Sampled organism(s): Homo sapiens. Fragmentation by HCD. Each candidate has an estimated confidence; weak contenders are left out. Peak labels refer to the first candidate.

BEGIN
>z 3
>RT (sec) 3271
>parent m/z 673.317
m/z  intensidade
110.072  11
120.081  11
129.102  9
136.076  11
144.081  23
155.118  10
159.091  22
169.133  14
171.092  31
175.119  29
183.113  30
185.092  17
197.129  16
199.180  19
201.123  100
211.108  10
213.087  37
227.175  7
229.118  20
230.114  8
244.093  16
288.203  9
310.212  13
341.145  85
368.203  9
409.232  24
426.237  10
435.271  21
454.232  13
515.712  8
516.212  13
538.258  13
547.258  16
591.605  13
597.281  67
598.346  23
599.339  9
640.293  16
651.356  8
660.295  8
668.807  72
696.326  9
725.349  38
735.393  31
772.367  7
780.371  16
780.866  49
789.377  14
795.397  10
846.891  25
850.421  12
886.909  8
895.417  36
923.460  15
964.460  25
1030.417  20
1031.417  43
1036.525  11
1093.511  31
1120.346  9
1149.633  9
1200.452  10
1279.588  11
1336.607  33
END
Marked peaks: 110.072 is immonium H | 120.081 is immonium F | 136.076 is immonium Y | 159.091 is immonium W | 169.133 is int. VP-CO | 175.119 is y1 | 185.092 is int. PD-CO | 197.129 is int. VP | 201.123 is a2 | 211.108 is b2-H2O | 213.087 is int. PD | 229.118 is b2 | 244.093 is int. DQ | 288.203 is y2 | 341.145 is int. PDQ | 368.203 is y5(2+) | 435.271 is y3 | 454.232 is int. PDQL | 547.258 is y8(2+) | 597.281 is y14(3+) | 640.293 is y9(2+) | 660.295 is y10-NH3(2+) | 668.807 is y10(2+) | 725.349 is y11(2+) | 735.393 is y5 | 780.371 is y12-H2O(2+) | 780.866 is y12-NH3(2+) | 789.377 is y12(2+) | 846.891 is y13(2+) | 850.421 is y6 | 886.909 is y14-NH3(2+) | 895.417 is y14(2+) | 964.460 is y7 | 1093.511 is y8 | 1279.588 is y9 | 1336.607 is y10
Top candidate: EVPDQLGWENDHYFLR (confidence 99%)
Chemical formula: C92H128N24O28 | Cleavages seen: 13 of 15 | Residues the ladder does not order: E1-V2, H12-Y13